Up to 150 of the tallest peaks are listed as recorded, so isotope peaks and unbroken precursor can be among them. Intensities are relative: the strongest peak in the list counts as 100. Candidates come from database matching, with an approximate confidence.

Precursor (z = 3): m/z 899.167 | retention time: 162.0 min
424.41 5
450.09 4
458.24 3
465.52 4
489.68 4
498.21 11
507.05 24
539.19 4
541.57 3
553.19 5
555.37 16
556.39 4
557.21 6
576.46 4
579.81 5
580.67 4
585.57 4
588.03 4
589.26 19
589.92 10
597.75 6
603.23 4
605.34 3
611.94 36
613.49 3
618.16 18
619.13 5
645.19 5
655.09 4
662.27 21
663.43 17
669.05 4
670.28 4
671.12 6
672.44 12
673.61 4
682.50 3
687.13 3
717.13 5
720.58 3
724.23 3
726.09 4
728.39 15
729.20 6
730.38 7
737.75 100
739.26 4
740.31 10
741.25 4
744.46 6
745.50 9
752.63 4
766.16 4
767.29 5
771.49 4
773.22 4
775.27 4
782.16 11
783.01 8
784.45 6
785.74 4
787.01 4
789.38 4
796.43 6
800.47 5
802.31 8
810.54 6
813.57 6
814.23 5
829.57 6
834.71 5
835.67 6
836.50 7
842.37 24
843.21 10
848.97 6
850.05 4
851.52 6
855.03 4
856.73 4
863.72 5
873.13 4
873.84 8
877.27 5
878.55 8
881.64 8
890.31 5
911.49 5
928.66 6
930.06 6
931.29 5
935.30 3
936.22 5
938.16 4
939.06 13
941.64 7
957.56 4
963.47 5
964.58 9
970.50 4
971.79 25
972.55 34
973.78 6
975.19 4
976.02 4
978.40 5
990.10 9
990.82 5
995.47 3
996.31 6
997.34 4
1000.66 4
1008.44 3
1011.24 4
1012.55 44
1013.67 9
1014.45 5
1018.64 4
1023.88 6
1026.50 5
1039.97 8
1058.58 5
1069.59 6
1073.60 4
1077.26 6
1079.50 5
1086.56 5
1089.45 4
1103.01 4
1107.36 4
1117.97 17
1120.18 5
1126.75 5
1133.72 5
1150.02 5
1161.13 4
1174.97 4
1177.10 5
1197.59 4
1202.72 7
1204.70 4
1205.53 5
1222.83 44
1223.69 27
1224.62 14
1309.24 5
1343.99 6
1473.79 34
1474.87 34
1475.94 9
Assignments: 458.24 y4, 507.05 b7²⁺, 555.37 b8²⁺, 611.94 b9²⁺, 618.16 y5, 619.13 y5 isotope, 728.39 y13-H2O²⁺, 737.75 y13²⁺, 782.16 b12²⁺, 784.45 b5, 842.37 y15²⁺, 881.64 b6-NH3, 963.47 y8, 990.10 b16²⁺, 1012.55 b7, 1039.97 b17²⁺, 1222.83 b9, 1223.69 b9 isotope, 1473.79 y13, 1474.87 y13 isotope
Top hit: (tmt)-TLLLNNNPIPNEGIM(ox)VVC(cam)GLLR (strong)
Modifications: a TMT 6/10/11-plex tag on the N-terminus, oxidation on M15 and carbamidomethylation on C18
Molecular formula: C115[13C]4H204N31[15N]O34S2
Monoisotopic mass: 2694.4764 Da
From protein: Ubiquitinconjugating enzyme subfamily protein (PAPYR_6789, A0ABQ8UK41)
Neutral mass: 2694.479 Da

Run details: Organism of origin: Paratrimastix pyriformis. Experimental condition: material: cells; tmt channels: differential centrifugation subcellular fractions (LOPIT). The protease here was trypsin. The instrument in this experiment was Orbitrap Fusion; ions were fragmented by CID. Fragment m/z values are accurate only to about 0.5.